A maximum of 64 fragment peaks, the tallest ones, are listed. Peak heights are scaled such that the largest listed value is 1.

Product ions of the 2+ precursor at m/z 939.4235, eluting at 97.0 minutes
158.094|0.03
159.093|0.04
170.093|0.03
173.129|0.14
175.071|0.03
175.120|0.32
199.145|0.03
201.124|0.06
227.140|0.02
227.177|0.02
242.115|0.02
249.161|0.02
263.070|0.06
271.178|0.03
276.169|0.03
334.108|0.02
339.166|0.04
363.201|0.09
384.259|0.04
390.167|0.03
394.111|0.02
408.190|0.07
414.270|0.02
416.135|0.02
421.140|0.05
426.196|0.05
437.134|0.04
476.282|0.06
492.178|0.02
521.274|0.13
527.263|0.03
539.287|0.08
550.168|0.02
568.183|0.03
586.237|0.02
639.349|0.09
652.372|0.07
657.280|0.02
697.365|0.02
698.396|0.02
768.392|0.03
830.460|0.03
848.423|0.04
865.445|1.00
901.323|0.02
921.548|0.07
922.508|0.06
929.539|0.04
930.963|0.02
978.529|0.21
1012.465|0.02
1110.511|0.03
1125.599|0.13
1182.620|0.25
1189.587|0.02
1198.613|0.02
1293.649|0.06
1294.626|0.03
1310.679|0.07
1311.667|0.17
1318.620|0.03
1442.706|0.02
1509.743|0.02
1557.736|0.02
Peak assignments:
y1+ +R: 175.120
y2+ +T: 276.169
y3+ +S: 363.201
y4+ +L: 476.282
y5+ +Y: 639.349
y6+ +E: 768.392
y7+ +P: 865.445
y8+ +I: 978.529
y9+ +F: 1125.599
y10+ +G: 1182.620
y11+ +Q: 1310.679
b2+ +SS: 175.071
b4+ +MD: 421.140
y1-NH3+: 158.094
y7-NH3+: 848.423
y11-NH3+: 1293.649
b5-H2O+: 550.168
internal LS-CO: 173.129
internal LS: 201.124
internal DM[Oxidation]: 263.070
internal SMD: 334.108
internal PEY: 390.167
internal MDM[Oxidation]: 394.111
Candidate sequences:
1. SSMDM[Oxidation]QGFIPEYLSTR	65%
2. SSM[Oxidation]DMQGFIPEYLSTR	30%
The fragments leave the site open.
Precursor neutral mass: 1876.832 Da

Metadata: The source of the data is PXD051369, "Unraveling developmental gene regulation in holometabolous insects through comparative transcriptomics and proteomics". The sample was sourced from Bombyx mori. The sample: material: whole animal; time: pupa, day 3 post-pupation; stage: pupa. The digesting enzyme was trypsin. Instrument: Orbitrap Exploris 480 (fragmentation by HCD).